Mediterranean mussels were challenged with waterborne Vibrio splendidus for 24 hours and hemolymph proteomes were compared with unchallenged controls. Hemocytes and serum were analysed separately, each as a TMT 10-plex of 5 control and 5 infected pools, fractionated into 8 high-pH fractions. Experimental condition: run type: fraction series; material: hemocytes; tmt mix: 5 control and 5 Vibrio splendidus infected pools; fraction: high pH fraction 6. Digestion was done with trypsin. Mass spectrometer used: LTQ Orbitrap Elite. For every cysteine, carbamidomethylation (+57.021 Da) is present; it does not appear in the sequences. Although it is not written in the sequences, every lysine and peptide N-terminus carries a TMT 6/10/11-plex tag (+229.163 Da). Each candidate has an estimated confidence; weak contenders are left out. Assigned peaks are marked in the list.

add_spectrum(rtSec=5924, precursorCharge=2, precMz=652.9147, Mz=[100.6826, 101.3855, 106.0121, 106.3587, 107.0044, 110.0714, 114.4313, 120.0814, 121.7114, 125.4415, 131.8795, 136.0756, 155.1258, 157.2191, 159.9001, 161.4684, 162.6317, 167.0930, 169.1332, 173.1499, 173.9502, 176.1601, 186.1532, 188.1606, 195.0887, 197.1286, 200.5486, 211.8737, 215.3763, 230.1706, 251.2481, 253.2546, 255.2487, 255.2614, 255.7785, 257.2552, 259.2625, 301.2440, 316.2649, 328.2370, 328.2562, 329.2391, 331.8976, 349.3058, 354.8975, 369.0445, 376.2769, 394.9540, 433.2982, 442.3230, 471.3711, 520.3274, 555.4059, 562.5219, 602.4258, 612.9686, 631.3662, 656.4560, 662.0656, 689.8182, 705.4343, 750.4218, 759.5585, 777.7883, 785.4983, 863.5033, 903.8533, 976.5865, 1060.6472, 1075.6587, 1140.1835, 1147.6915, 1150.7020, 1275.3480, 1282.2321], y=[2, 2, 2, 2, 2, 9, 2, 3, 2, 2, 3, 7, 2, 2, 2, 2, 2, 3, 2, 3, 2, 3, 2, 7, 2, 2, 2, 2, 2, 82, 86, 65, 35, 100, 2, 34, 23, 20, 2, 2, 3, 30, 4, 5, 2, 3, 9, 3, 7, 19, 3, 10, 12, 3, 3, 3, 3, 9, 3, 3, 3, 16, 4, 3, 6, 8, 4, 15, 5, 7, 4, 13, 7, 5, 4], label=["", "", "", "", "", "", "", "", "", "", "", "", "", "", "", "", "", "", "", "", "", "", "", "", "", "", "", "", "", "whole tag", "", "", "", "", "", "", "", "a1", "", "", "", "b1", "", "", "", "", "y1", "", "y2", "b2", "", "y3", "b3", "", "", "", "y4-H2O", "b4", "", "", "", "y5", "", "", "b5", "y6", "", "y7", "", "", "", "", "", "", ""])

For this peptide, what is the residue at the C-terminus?
K, that is, lysine.

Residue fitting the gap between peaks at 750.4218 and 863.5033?
Difference 113.0815, in line with leucine or isoleucine (L/I) (residue mass 113.0841).

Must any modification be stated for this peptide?
Negative.

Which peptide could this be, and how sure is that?
#1 VLLTESGK	confident

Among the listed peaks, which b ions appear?
b1, b2, b3, b4 and b5.

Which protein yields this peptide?
p24 family protein gamma-2 (MGAL_10B015914, A0A8B6CDR8), residues 26 to 33.

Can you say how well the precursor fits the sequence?
Calculation gives m/z 652.9131, hence an error of +2.4 ppm.